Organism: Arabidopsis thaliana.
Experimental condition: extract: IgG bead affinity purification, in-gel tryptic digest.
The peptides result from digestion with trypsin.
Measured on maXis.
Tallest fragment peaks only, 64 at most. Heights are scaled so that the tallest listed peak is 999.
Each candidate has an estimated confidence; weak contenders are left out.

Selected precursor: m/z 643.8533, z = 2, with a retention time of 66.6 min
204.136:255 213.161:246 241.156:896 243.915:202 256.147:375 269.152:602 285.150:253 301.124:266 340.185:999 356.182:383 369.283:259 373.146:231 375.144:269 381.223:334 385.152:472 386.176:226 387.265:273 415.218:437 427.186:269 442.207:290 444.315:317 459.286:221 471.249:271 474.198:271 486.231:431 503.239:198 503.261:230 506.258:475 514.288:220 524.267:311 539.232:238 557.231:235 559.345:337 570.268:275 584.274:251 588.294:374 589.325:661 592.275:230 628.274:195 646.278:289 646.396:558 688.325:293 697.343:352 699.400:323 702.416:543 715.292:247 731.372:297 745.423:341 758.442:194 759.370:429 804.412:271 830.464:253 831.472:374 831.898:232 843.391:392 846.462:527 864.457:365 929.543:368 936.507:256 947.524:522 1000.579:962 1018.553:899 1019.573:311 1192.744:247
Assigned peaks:
241.156 a2
269.152 b2
340.185 b3
415.218 y7-NH3(2+)
444.315 y4
474.198 int(TWDA)
486.231 int(WDAL)
524.267 b5-H2O
559.345 y5
745.423 y6
843.391 b7
846.462 y7
947.524 y8
1018.553 y9
ID: (+26)-IEATTWDALIK - probable, 85%
Mods: an acetaldehyde adduct on the N-terminus
Precursor error: +0.2 ppm
Bonds covered: 6 of 10
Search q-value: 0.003